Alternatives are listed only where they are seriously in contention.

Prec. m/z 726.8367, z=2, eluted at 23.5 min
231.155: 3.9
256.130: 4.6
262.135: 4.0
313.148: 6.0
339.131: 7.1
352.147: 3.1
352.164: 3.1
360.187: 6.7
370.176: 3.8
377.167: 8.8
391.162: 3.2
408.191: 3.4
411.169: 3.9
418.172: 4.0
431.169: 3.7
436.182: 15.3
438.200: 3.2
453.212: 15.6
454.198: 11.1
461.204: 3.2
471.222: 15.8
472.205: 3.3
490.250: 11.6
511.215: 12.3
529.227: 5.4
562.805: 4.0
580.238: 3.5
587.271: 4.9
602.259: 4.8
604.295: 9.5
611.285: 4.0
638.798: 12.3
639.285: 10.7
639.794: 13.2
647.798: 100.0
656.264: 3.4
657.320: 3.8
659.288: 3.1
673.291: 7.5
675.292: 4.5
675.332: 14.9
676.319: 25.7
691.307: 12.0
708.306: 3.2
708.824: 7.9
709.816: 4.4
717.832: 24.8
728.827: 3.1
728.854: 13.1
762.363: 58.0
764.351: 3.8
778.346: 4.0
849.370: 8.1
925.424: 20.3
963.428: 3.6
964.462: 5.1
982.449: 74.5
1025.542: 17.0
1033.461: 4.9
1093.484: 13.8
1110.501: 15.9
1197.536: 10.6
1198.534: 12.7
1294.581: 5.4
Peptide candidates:
- TGPSQGYSANLDDK, probability 0.99
Modified residues: none | Monoisotopic mass: 1451.6529 Da | Share of listed intensity explained: 76% | Bonds covered: 12 of 13 | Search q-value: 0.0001 | Neutral mass: 1451.659 Da | Residues the ladder does not order: D13-K14
Annotated peaks: 256.130 is b3, 262.135 is y2, 377.167 is y3, 436.182 is SQGY internal, 453.212 is b5-H2O, 454.198 is b5-NH3, 471.222 is b5, 490.250 is y4, 511.215 is b6-NH3, 587.271 is y5-NH3, 604.295 is y5, 638.798 is y12-H2O++, 639.285 is y12-NH3++, 647.798 is y12++, 657.320 is y6-H2O, 673.291 is b7-H2O, 675.332 is y6, 676.319 is y13++, 691.307 is b7, 717.832 is precursor-H2O++, 762.363 is y7, 778.346 is b8, 849.370 is b9, 925.424 is y8, 963.428 is b10, 982.449 is y9, 1093.484 is y10-NH3, 1110.501 is y10, 1197.536 is y11, 1198.534 is y11 iso1, 1294.581 is y12

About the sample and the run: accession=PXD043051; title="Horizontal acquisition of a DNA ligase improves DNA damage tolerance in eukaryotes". In terms of species, the sample is from Adineta vaga. Sample details: material: whole animal soluble protein extract. The peptides come from proteins digested with trypsin. Mass spectrometer used: timsTOF Pro.